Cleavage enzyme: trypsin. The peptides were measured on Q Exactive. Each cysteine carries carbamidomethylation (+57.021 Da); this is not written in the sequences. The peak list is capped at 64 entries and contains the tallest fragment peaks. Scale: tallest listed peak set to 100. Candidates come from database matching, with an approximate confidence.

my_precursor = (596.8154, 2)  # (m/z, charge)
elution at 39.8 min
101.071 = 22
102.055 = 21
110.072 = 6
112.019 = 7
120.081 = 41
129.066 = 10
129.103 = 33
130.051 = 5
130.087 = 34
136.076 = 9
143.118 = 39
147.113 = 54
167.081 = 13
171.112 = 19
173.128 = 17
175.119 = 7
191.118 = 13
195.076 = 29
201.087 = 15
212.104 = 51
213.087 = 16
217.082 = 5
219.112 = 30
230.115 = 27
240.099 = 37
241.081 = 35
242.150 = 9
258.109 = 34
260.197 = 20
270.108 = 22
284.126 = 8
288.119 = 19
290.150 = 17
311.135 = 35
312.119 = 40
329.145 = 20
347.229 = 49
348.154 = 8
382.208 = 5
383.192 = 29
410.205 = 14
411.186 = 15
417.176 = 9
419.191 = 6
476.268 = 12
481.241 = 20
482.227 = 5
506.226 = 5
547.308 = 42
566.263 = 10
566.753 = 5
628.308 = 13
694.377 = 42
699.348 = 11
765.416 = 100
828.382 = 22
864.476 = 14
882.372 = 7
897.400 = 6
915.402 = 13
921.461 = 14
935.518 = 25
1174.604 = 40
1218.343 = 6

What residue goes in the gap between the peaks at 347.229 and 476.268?
Delta = 129.039; match: glutamate (E) (residue mass 129.043).

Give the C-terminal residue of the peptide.
Lysine, written K.

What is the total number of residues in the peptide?
A total of 11 residues.

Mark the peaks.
{"147.11": "y1 +K", "260.20": "y2 +I", "347.23": "y3 +S", "476.27": "y4 +E", "547.31": "y5 +A", "694.38": "y6 +F", "765.42": "y7 +A", "864.48": "y8 +V", "935.52": "y9 +A", "258.11": "b2 +QE", "329.15": "b3 +A", "129.10": "y1-H2O", "130.09": "y1-NH3", "240.10": "b2-H2O", "241.08": "b2-NH3", "311.14": "b3-H2O", "312.12": "b3-NH3", "410.21": "b4-H2O", "411.19": "b4-NH3", "481.24": "b5-H2O", "482.23": "b5-NH3", "628.31": "b6-H2O", "699.35": "b7-H2O", "828.38": "b8-H2O", "101.07": "a1", "230.12": "a2", "143.12": "AV-CO internal", "171.11": "AV internal", "191.12": "AF-CO internal", "201.09": "EA internal", "217.08": "ES internal", "219.11": "AF internal", "242.15": "AVA internal", "270.11": "AES-H2O internal", "288.12": "AES internal", "290.15": "AFA internal", "348.15": "FAE internal", "419.19": "AFAE internal", "102.06": "imm E", "120.08": "imm F"}

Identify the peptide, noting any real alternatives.
QEAVAFAESIK
Confidence: 0.99